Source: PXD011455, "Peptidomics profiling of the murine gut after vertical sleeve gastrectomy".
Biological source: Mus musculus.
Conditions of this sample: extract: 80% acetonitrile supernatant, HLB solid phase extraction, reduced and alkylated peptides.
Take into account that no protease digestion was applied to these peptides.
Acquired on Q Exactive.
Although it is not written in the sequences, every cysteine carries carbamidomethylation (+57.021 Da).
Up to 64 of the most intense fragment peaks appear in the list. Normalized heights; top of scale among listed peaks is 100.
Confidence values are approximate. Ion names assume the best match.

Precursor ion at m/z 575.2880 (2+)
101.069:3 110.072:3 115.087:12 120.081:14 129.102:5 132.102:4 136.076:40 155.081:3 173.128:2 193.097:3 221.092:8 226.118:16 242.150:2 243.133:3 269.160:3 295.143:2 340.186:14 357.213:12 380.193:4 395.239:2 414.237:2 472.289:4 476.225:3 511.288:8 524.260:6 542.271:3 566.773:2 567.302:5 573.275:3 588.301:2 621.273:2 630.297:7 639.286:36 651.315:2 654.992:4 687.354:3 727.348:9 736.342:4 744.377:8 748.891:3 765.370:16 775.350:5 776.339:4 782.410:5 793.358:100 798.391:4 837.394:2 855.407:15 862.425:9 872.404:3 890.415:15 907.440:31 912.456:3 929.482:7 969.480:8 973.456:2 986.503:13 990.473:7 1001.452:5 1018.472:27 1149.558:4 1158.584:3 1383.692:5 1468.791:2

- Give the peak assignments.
  imm F 120.081; y1 132.102; imm Y 136.076; int(PG) 155.081; a2 193.097; b2 221.092; int(PQ) 226.118; y2-18 242.150; y2-17 243.133; y3-17 340.186; y3 357.213; int(PGPQ) 380.193; y4 414.237; int(GFRD) 476.225; y5 511.288; b4 524.260; precursor-17(2+) 566.773; b5-18 621.273; b5 639.286; b6 736.342; a7 765.370; b7-18 775.350; b7-17 776.339; y7 782.410; b7 793.358; a8 862.425; b8-18 872.404; b8 890.415; y8-17 912.456; y8 929.482; y9-17 969.480; y9 986.503; a9 990.473; b9-17 1001.452; b9 1018.472

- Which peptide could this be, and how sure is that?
  YGFRDPGPQL
Match confidence: high

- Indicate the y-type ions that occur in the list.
  y1, y3, y4, y5, y7, y8 and y9.